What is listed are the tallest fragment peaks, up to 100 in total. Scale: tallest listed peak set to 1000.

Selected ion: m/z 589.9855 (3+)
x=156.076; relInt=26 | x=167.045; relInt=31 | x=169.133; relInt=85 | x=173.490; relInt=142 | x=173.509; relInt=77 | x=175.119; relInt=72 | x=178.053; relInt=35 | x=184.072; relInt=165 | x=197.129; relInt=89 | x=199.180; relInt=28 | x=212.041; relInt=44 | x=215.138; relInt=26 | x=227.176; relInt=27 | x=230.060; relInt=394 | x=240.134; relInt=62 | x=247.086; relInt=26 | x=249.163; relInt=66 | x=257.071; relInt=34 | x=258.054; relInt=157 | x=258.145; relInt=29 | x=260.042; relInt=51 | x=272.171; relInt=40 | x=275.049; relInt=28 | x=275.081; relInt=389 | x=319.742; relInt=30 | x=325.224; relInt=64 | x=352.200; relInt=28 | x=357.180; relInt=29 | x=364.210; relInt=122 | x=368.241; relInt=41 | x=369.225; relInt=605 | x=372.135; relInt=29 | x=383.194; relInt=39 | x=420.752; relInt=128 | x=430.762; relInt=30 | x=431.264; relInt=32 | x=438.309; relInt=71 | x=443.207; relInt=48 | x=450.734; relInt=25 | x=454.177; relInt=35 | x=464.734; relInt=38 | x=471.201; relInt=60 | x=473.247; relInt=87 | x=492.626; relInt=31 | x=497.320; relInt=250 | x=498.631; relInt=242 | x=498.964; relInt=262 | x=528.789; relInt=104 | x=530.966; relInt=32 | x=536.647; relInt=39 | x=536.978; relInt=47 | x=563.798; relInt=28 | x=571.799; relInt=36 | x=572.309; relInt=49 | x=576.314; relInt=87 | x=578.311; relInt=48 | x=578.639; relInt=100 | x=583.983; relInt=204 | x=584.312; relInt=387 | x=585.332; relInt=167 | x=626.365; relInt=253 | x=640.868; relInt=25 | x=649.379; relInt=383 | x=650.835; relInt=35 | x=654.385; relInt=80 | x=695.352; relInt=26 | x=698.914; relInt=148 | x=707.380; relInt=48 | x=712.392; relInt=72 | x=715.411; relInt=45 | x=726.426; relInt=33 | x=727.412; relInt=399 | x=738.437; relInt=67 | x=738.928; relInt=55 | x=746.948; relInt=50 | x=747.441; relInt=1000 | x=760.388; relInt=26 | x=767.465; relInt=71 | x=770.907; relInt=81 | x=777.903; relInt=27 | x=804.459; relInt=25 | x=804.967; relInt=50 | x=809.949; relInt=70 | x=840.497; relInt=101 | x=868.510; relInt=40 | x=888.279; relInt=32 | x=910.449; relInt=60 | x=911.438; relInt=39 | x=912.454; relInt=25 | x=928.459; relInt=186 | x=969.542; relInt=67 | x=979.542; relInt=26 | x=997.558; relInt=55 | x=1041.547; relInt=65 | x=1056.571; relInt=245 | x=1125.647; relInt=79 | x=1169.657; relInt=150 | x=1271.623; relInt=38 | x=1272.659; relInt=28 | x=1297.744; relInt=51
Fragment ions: 175.119 (y_1); 272.171 (y_2); 369.225 (y_3); 497.320 (y_4); 249.163 (y_4++); 626.365 (y_5); 727.412 (y_6); 364.210 (y_6++); 840.497 (y_7); 420.752 (y_7++); 969.542 (y_8); 1056.571 (y_9); 528.789 (y_9++); 1169.657 (y_10); 585.332 (y_10++); 1297.744 (y_11); 649.379 (y_11++); 698.914 (y_12++); 747.441 (y_13++); 498.631 (y_13+++); 804.459 (y_14++); 536.647 (y_14+++); 275.081 (b_2); 372.135 (b_3); 471.201 (b_4); 928.459 (b_8); 464.734 (b_8++); 1041.547 (b_9); 571.799 (b_10++); 1271.623 (b_11); 352.200 (y_3-NH3); 640.868 (y_11-NH3++); 738.437 (y_13-H2O++); 738.928 (y_13-NH3++); 257.071 (b_2-H2O); 258.054 (b_2-NH3); 454.177 (b_4-NH3); 695.352 (b_6-NH3); 910.449 (b_8-H2O); 911.438 (b_8-NH3); 247.086 (a_2); 443.207 (a_4); 583.983 (precursor-H2O+++); 584.312 (precursor-NH3+++); 169.133 (internal PV-CO); 197.129 (internal PV); 215.138 (internal IT); 240.134 (internal EK-H2O); 258.145 (internal EK); 325.224 (internal PVK); 438.309 (internal PVKL); 654.385 (internal PVKLSE); 498.964 (y_13+++ iso1); 536.978 (y_14+++ iso1)
Likeliest peptide: C[+57.0215]NPVKLSEITEKPPR [secure, 99%]
Molecular formula: C76H130N22O24S
Theoretical neutral mass: 1766.9349 Da
Precursor error: -0.1 ppm
Matched intensity: 74%
Bonds covered: 14 of 14
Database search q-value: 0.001
Cleavage: one end was not made by the enzyme

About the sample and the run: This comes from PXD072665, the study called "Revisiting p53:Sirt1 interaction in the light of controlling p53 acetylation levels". The biological material was derived from Homo sapiens. The study examines how the deacetylase Sirt1 binds and deacetylates the tumor suppressor p53, using recombinant proteins expressed in E. coli. Acetylated and non-acetylated p53 variants (monomeric, dimeric, tetrameric) were incubated with Sirt1 and analysed by native MS, time-resolved deacetylation LC-MS and DSBU cross-linking MS. Recorded for this sample: material: recombinant acetylated p53 with Sirt1; genotype: p53 wild type (tetrameric), acetylated by p300; treatment: Sirt1 deacetylation with NAD+; time: 0 min after Sirt1 addition; extract: ArgC digest. Fragmentation: HCD.